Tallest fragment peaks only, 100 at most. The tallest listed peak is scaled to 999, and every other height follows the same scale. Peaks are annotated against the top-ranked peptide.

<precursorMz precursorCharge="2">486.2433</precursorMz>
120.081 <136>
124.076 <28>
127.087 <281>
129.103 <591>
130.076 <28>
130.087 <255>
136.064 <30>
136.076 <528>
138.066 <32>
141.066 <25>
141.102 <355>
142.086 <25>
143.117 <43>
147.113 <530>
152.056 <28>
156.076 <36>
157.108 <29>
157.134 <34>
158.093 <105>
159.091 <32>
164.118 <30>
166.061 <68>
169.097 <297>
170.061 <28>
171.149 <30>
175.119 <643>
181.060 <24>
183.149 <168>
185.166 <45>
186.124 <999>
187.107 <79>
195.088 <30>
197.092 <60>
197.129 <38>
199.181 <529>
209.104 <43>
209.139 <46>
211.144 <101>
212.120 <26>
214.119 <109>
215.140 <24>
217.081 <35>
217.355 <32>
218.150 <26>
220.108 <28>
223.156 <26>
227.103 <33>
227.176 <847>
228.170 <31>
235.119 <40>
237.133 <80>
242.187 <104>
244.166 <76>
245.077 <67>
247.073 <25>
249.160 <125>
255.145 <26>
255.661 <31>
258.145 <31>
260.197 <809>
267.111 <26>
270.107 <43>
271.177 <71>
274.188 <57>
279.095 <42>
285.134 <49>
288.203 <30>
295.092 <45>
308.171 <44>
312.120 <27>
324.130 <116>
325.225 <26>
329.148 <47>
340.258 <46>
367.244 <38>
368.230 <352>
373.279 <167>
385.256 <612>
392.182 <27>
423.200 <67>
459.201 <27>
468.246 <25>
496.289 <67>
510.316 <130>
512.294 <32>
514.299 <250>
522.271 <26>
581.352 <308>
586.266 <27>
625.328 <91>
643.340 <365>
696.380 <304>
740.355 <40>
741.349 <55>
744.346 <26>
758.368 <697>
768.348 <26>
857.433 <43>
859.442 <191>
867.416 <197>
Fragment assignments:
175.12: y1 +R
288.20: y2 +I
385.26: y3 +P
514.30: y4 +E
643.34: y5 +E
758.37: y6 +D
857.43: y7 +V
214.12: b2 +NV
329.15: b3 +D
157.11: y1-H2O
158.09: y1-NH3
271.18: y2-NH3
367.24: y3-H2O
368.23: y3-NH3
496.29: y4-H2O
625.33: y5-H2O
740.36: y6-H2O
741.35: y6-NH3
197.09: b2-NH3
312.12: b3-NH3
186.12: a2
Peptide: NVDEEPIR (very strong)
Modified residues: none
Formula: C40H66N12O16
Theoretical neutral mass: 970.4720 Da
Precursor error: +0.1 ppm
Matched intensity: 34%
Bond coverage: 7 of 7
Protein: Dual-action ribosomal maturation protein DarP (darP, B4EX40)
Position in protein: 95-102
Protein's organism: Proteus mirabilis
Residues whose order the peaks leave open: none

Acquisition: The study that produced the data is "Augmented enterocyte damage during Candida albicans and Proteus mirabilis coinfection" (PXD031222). Species in the dataset: Candida albicans and Proteus mirabilis HI4320. The sample: strain: HI4320; medium: KBM cell culture medium; treatment: none (unconditioned medium); time: 5 h. Enzymatic digestion was performed using trypsin. The spectra were recorded on Q Exactive HF.